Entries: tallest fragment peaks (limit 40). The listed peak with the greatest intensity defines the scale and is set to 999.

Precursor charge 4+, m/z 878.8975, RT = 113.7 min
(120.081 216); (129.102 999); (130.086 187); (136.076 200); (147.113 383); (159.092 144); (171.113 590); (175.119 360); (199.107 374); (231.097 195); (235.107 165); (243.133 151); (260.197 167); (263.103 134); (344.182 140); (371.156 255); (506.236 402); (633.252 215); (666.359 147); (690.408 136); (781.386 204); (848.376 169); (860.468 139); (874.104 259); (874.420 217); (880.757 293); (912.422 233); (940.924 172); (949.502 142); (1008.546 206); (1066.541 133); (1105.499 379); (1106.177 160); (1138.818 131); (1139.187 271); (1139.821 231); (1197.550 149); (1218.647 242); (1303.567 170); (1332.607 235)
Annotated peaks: imm. F 120.081, y1-H2O 129.102, y1-NH3 130.086, y1 147.113, imm. W 159.092, a2 171.113, b2 199.107, y2 260.197, b4 371.156, b6 633.252, y6 690.408, b8 848.376, y16²⁺ 940.924, y8 949.502, y23²⁺ 1332.607
Candidate peptides:
- PTGDFDSKPSWADQVEEEGEDDKC[Carbamidomethyl]VTSELLK with an M+1 precursor (highly likely)
Modifications: carbamidomethylation on C24; Formula: C149H227N37O59S; Monoisotopic mass: 3510.5621 Da; Share of listed intensity explained: 45%; Protein: Eukaryotic translation initiation factor 3 subunit G (EIF3G, O75821); Species: Homo sapiens

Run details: The specimen is from Homo sapiens. Conditions of this sample: strain: primary erythroid progenitor (CFU-E) cells; material: whole cell lysate; clinical group: healthy donor; treatment: unstimulated, growth factor deprived; method: label-free LC-MS/MS, Q Exactive. Cleavage enzyme: trypsin. Fragmentation type: HCD.